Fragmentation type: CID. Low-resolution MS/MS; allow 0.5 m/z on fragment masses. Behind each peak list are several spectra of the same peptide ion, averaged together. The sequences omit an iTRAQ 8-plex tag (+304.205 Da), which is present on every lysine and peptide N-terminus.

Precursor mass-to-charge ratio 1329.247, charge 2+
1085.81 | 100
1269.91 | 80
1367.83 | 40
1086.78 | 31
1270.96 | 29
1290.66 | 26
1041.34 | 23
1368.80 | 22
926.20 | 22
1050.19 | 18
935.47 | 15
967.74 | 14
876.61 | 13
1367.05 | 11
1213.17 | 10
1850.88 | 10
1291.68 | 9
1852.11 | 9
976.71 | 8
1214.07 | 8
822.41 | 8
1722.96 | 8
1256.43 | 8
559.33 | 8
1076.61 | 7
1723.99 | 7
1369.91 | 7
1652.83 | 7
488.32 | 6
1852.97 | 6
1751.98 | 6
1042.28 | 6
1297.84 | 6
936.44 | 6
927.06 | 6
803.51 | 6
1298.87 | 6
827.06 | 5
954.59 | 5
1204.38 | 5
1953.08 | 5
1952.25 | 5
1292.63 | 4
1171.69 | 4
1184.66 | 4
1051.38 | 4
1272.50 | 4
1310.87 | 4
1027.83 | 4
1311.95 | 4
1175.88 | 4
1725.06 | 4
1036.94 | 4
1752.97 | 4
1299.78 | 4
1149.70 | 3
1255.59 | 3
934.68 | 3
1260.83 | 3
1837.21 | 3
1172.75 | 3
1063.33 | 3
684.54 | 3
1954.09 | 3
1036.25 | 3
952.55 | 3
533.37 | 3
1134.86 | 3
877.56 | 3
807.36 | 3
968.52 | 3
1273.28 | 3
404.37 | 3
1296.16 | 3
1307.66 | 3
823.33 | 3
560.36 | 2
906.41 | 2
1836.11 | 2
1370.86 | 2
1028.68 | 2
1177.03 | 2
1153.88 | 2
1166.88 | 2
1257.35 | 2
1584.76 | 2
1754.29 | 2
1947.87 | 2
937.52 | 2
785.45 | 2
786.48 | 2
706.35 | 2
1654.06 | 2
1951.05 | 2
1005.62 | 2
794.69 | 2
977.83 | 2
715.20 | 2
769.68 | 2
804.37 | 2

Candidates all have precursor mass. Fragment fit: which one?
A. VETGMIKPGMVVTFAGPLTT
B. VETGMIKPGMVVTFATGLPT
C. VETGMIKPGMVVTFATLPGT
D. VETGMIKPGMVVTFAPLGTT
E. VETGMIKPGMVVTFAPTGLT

Answer: E
b and y ions matched in the spectrum: 26 for A, 26 for B, 26 for C, 26 for D and 28 for E.

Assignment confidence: 99%
Fragment assignments:
y5: 488.32
y6: 559.33
y7: 706.35
y8: 807.36
y9: 906.41
y13: 1290.66
y14: 1722.96
y15: 1836.11
b1: 404.37
b2: 533.37
b5: 822.41
b6: 935.47
b7: 1367.83
b10: 1652.83
b11: 1751.98
b11++: 876.61
b12: 1850.88
b12++: 926.20
b13: 1952.25
b13++: 976.71
b14++: 1050.19
b15++: 1085.81
b18++: 1213.17
b19++: 1269.91
b13-H2O++: 967.74
y6 isotope: 560.36
b5 isotope: 823.33
b6 isotope: 936.44
y13 isotope: 1291.68
b7 isotope: 1368.80
b11 isotope: 1752.97
y15 isotope: 1837.21
b13 isotope: 1953.08